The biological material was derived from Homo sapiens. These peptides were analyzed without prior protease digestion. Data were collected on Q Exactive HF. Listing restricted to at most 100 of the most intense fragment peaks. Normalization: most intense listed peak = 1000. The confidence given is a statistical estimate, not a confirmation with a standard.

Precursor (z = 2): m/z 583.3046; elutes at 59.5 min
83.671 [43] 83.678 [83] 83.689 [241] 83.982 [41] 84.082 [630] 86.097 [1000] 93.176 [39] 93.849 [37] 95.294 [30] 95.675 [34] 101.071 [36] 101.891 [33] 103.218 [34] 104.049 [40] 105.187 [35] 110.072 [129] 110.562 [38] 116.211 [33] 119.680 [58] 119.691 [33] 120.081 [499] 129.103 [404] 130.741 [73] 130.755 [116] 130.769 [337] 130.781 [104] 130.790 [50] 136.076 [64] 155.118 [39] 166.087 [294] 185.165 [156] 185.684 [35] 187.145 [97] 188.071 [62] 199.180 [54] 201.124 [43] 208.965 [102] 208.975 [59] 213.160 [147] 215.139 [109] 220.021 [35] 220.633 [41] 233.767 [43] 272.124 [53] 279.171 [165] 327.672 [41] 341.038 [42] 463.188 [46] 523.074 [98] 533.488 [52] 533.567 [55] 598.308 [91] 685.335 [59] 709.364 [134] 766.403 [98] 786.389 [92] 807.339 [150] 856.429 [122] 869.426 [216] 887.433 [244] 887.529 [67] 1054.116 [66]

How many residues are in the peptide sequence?
Its length is 10 residues.

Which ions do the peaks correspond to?
y1 (166.087); y2 (279.171); b5 (598.308); b6 (685.335); b7 (786.389); b8 (887.433); b8-H2O (869.426); imm K-NH3 (84.082); imm L/I (86.097); imm H (110.072); imm F (120.081)

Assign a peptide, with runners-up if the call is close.
1. KAFNHSTTLF (99%)

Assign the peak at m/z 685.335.
m/z 685.335, ion b6, the first 6 residues (KAFNHS), charge 1+.

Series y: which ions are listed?
y1 and y2.

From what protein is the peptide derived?
Zinc finger protein 253 (ZNF253, O75346), residues 375 to 384.

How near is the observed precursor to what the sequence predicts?
The theoretical m/z is 583.3037, which gives an error of +1.6 ppm.